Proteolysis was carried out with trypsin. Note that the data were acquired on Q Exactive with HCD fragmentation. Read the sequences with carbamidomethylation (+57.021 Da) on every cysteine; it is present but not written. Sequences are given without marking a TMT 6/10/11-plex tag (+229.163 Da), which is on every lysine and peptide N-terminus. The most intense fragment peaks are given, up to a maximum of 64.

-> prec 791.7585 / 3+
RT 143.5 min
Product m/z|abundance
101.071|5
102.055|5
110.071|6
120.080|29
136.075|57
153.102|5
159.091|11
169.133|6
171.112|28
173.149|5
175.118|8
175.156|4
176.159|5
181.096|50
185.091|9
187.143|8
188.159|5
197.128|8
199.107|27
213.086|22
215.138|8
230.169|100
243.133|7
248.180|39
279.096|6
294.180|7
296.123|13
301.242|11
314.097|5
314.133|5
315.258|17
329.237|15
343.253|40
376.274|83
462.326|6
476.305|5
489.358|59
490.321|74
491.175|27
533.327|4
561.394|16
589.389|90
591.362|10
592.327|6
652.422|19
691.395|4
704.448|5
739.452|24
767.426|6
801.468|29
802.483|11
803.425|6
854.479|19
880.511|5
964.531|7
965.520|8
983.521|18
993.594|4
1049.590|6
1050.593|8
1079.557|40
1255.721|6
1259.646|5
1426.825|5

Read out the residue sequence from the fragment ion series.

Given a precursor m/z of 791.7585 and a charge of 3+, the neutral mass equals 2372.254 Da.

y ladder (C-terminus first), start = water + proton (19.018):
y1 376.274: +357.256 = K(+229.16)
y2 489.358: +113.084 = L/I
y3 652.422: +163.064 = Y
y4 739.452: +87.030 = S
y5 854.479: +115.027 = D
y6 983.521: +129.042 = E
Between the last y ion and the whole peptide (MH+): 1389.74 = an open gap

Start at 1.007 (a proton) and follow the b series from the N-terminus:
b1 343.253: +342.246 = L/I with the terminal +229.16
b2 490.321: +147.068 = F
b3 589.389: +99.068 = V
b5 801.468: +212.079 = a gap that fits D + P (order open)
b6 964.531: +163.063 = Y
b7 1079.557: +115.026 = D

Joining the ladders at b 1079.557 and y 983.521: 311.19 = an open gap

So far the sequence reads LFV[gap 212.079]YD[gap 311.19]EDSYLK, with masses in place of the unread parts. Read L as L or I.

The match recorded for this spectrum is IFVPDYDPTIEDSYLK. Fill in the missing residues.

The gap of 212.079 is PD, calculated 212.080.
The gap of 311.19 is PTI, calculated 311.185.
The peptide's calculated mass is 2372.256 Da.

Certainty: 99%
Annotation: 102.06: immonium E, 120.08: immonium F, 136.08: immonium Y, 169.13: int. VP-CO, 171.11: int. PT-CO, 181.10: int. PT-H2O, 185.09: int. PD-CO, 187.14: int. TI-CO, 197.13: int. VP, 199.11: int. PT, 213.09: int. PD, 215.14: int. TI, 230.17: intact tag, 243.13: int. IE, 279.10: int. DY, 296.12: int. DPT-H2O, 314.13: int. DPT, 315.26: a1, 343.25: b1, 376.27: y1, 462.33: a2, 489.36: y2, 490.32: b2, 491.18: int. PDYD, 561.39: a3, 589.39: b3, 652.42: y3, 739.45: y4, 801.47: b5, 854.48: y5, 964.53: b6, 965.52: y6-H2O, 983.52: y6, 1079.56: b7, 1259.65: b9-H2O
Probably co-isolated: VFGFSLITNK (2+, m/z 792.48): 476.31: b2, 533.33: b3, 591.36: y3, 704.45: y4, 767.43: b5, 880.51: b6, 993.59: b7, 1255.72: y9